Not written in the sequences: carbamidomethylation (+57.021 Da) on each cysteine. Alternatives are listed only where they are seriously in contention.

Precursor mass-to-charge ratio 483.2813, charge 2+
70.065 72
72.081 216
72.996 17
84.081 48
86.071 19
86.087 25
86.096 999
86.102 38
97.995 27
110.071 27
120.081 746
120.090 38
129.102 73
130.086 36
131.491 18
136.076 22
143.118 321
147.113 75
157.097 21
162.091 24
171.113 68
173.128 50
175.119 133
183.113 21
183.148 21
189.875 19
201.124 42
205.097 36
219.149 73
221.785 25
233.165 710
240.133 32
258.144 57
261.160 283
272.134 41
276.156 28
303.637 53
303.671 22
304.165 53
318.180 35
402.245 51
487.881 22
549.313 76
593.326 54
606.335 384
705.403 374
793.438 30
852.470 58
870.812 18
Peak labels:
72.081  imm(V)
86.096  imm(L/I)
120.081  imm(F)
129.102  int(VG-CO)
157.097  int(VG)
175.119  y(1)
205.097  int(GF)
233.165  a(2)
261.160  b(2)
272.134  y(2)-NH3
303.671  y(5)(2+)
304.165  int(FVG)
318.180  int(GFL)
402.245  y(3)
549.313  y(4)
606.335  y(5)
705.403  y(6)
852.470  y(7)
Peptide call: LFVGFLNR, 0.99
Elemental formula: C47H72N12O10 | Precursor error: -1.4 ppm | Protein match: Sphingomyelin phosphodiesterase 4 (SMPD4, Q9NXE4) | Precursor neutral mass: 964.548 Da | Order not shown by the fragments: L6-N7

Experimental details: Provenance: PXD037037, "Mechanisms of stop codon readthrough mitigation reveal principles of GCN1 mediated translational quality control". Species in the dataset: Caenorhabditis elegans and Homo sapiens. The digesting enzyme was trypsin. Measured on Q Exactive HF (HCD).